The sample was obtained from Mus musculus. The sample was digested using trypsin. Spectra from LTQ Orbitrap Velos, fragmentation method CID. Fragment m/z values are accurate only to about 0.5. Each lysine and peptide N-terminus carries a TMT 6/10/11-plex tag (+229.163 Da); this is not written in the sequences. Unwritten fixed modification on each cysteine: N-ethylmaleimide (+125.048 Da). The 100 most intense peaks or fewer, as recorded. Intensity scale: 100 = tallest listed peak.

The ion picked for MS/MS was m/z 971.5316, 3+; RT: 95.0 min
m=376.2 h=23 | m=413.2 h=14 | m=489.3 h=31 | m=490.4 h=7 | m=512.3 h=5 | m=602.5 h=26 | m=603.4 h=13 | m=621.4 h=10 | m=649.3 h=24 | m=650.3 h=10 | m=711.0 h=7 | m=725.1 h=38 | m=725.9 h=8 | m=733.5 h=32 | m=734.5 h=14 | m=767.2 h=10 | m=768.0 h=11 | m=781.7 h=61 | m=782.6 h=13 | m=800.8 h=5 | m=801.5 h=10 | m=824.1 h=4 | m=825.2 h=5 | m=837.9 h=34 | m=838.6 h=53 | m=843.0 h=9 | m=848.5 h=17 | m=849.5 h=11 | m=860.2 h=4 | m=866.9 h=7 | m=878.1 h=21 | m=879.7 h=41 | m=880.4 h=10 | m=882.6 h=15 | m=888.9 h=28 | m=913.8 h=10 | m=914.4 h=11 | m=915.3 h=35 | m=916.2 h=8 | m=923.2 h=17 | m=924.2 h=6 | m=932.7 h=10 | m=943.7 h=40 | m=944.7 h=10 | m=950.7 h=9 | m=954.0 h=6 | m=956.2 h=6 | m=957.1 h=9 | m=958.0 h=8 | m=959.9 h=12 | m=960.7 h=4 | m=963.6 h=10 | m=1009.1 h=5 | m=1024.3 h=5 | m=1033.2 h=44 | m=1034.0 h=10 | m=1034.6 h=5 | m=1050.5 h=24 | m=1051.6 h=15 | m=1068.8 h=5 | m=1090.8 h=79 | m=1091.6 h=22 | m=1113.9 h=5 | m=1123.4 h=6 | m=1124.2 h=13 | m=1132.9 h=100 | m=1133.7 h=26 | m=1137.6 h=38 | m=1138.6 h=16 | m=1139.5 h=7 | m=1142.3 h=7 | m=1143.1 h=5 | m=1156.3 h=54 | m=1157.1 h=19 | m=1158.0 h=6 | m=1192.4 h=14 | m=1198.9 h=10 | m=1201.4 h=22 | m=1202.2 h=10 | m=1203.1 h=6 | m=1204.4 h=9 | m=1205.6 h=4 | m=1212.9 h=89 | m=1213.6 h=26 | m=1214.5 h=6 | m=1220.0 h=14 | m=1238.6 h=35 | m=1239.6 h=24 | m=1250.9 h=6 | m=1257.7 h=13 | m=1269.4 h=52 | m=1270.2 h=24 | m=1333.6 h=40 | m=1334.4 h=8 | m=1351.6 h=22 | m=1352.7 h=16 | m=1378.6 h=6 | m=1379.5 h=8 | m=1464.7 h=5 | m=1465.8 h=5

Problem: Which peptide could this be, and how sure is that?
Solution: CIAVHPTQPFILTSSDDMLIK [99%]

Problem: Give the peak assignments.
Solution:
ion	m/z
y1+	376.2
y2+	489.3
y3+	602.5
y4+	733.5
y5+	848.5
y6+	963.6
y7+	1050.5
y8+	1137.6
y9+	1238.6
y10+	1351.6
y11+	1464.7
b10++	725.1
b12++	837.9
b16++	1033.2
b17++	1090.8
b18++	1156.3
b19++	1212.9
b20++	1269.4
y15-H2O++	960.7
y16-H2O++	1009.1
b13-H2O++	879.7
b14-H2O++	923.2
b11++ or y19+++	781.7
y2+ iso1	490.4
y3+ iso1	603.4
y4+ iso1	734.5
y5+ iso1	849.5
y7+ iso1	1051.6
y8+ iso1	1138.6
y9+ iso1	1239.6
y10+ iso1	1352.7
y11+ iso1	1465.8

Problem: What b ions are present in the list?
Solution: b10, b12, b16, b17, b18, b19 and b20.

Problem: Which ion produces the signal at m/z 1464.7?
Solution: That's y11+ at m/z 1464.7, in other words the last 11 residues (ILTSSDDMLIK), charge 1+.